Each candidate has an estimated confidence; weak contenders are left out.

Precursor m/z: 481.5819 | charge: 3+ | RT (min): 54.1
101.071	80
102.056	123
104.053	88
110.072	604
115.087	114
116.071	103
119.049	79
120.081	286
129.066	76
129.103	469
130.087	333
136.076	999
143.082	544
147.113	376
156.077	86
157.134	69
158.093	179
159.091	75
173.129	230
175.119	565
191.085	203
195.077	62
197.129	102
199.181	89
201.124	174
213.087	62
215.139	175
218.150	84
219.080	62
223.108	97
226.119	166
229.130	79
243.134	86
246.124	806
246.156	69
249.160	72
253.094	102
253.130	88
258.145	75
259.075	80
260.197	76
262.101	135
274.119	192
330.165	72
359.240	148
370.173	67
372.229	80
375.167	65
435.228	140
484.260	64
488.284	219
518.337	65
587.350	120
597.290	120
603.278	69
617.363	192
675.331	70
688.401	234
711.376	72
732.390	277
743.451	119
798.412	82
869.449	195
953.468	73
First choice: IEM(+15.99)ALHDTEIVR (90%)
Mods: oxidation on M3
Molecular formula: C61H103N17O21S
Theoretical neutral mass: 1441.7235 Da
Mass error: +0.2 ppm
Explained peaks: 102.06 Imm-E, 104.05 Imm-M, 110.07 Imm-H, 158.09 y1-NH3, 175.12 y1, 215.14 a2, 243.13 b2, 435.23 y7++, 617.36 y5, 732.39 y6, 869.45 y7

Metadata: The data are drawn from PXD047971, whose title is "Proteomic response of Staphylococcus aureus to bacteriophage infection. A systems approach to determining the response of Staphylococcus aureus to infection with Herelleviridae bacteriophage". Derived from Staphylococcus aureus. Experimental condition: strain: SA191REV (sequence type 239); material: cells; medium: LB. Protein cleavage by trypsin. Note that the instrument was Q Exactive HF.